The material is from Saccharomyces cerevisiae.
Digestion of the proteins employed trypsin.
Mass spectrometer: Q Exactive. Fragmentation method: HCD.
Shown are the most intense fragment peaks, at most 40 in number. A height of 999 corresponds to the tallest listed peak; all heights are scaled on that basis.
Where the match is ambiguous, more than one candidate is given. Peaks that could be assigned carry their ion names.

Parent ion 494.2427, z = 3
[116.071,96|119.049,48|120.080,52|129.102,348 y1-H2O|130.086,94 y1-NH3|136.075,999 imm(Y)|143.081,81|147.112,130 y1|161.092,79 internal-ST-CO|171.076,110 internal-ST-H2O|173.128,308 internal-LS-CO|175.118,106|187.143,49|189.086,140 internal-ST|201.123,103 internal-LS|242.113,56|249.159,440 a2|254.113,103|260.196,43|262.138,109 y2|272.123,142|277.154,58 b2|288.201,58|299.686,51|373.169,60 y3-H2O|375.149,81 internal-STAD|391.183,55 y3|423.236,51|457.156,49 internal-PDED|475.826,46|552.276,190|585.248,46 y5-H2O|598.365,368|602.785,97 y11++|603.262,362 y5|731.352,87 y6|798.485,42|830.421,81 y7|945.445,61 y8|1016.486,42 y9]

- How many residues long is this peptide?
  13 amino acid residues.

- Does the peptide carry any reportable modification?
  None to report.

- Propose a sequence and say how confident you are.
  YLSTADVKPDEDK
Certainty: near certain, 99%

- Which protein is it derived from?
  Aminopeptidase 2, mitochondrial (APE2, P32454), residues 567 to 579.